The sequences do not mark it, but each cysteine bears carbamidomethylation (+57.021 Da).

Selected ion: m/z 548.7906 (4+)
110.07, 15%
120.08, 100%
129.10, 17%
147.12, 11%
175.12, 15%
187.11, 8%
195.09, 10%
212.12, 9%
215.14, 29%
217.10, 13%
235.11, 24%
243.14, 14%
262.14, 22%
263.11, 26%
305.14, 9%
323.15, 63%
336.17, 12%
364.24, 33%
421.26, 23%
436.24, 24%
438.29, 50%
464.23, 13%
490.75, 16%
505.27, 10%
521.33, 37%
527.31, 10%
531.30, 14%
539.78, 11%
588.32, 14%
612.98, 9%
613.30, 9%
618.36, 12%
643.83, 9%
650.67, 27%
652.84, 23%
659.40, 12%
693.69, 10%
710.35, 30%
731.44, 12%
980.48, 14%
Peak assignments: 175.12 [y1], 980.48 [y8], 490.75 [y8²⁺], 612.98 [y15³⁺], 650.67 [y16³⁺], 693.69 [y17³⁺], 243.14 [b2], 588.32 [b5], 215.14 [a2]
Top hit: LELMTRPENKPEESSLYR
Posterior probability: 90%
Next best: n/a
Modifications: none
Calculated monoisotopic mass: 2191.0943 Da
Mass error: +17.8 ppm
Share of listed intensity explained: 18%
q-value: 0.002
Protein: Glyoxalase (yyaH, A0A1D2LC77)
Protein positions: 52-69
Protein's organism: Brochothrix thermosphacta
Neutral mass: 2191.133 Da
Order taken from the database: M4-T5, R6-K10, P11-Y17

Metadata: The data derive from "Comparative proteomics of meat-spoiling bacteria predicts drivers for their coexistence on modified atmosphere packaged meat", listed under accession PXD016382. Sample details: material: bacterial cells; medium: meat simulation medium; time: exponential growth phase. Digestion was done with trypsin. Acquisition details: instrument Q Exactive HF-X, fragmentation HCD.